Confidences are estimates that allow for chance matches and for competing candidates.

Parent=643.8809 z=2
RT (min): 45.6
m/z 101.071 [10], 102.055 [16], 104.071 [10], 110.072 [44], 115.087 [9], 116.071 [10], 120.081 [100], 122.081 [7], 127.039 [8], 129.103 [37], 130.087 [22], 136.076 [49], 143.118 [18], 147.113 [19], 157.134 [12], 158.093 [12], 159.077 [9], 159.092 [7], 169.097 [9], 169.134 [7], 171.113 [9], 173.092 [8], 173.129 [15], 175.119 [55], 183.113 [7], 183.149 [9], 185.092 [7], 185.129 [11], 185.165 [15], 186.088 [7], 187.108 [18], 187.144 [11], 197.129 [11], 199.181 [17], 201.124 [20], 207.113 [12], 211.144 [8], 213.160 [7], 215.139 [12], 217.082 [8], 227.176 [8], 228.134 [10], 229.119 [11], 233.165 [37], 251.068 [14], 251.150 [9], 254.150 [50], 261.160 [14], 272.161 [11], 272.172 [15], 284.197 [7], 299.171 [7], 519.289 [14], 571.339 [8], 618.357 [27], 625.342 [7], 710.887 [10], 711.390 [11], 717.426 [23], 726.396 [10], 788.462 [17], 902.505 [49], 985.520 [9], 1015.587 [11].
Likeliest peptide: GTLINAVVAATTR
Estimated confidence: firm
Lower-ranked matches: none close
Mods: none
Formula: C55H99N17O18
Explained intensity: 27%
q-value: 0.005
Observed mass: 1285.747 Da
Order taken from the database: G1-T2, A9-T12
Peak labels: 158.093 [y1-NH3], 159.077 [b2], 175.119 [y1], 254.150 [b3-H2O], 272.161 [b3], 299.171 [int INA], 519.289 [y5], 618.357 [y6], 717.426 [y7], 788.462 [y8], 902.505 [y9], 1015.587 [y10]

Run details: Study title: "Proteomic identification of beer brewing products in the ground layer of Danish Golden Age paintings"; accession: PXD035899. Recorded for this sample: material: painting ground layer (canvas). Digestion was done with trypsin. Instrument: Q Exactive HF (fragmentation by HCD).